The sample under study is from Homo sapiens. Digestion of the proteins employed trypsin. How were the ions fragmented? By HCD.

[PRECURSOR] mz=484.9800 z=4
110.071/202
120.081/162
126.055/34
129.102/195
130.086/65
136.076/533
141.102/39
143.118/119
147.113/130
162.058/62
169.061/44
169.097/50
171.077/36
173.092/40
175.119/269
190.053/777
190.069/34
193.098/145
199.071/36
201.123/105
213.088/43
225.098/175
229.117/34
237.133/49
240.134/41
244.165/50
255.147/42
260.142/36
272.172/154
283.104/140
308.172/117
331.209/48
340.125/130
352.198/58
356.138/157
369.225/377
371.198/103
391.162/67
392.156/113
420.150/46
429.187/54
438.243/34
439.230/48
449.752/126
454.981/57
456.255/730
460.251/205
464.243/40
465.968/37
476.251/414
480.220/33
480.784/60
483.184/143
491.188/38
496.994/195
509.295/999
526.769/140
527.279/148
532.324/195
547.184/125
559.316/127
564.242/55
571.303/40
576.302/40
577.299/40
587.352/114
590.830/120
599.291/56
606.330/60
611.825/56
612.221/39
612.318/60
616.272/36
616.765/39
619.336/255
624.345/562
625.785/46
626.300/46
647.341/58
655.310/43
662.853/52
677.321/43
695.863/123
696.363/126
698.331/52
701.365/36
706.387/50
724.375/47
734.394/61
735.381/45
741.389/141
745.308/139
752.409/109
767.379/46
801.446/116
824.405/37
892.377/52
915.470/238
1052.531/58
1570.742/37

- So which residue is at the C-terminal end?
  Arginine, symbol R.

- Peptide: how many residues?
  It contains 18 residues.

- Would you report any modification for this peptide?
  Yes, list acetylation on the N-terminus and oxidation on M1.

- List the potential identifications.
  * (ac)-M(ox)EGNGPAAVHYQPASPPR | 99%

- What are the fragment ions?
  b1+ 190.053
y4+ 456.255
y6+ 624.345
Imm-Y 136.076
y3+ 369.225
y1+ 175.119
y8+ 915.470
Imm-H 110.071
y2+ 272.172
b5-CH4SO+ 483.184
y9++ 526.769
y13++ isotope 696.363
b5+ 547.184
y13++ 695.863
int. AVH 308.172
y7+ 752.409
a1+ 162.058
y7-H2O+ 734.394
y6-H2O+ 606.330
y9+ 1052.531
y12++ 647.341
y3-NH3+ 352.198
y11++ 611.825
int. HYQ 429.187
int. PA 169.097
int. VH 237.133
y4-NH3+ 439.230
y14++ 724.375
y7-NH3+ 735.381
y2-NH3+ 255.147
int. PAA 240.134
y13+++ 464.243
y10++ 576.302
int. PA-CO 141.102
y4-H2O+ 438.243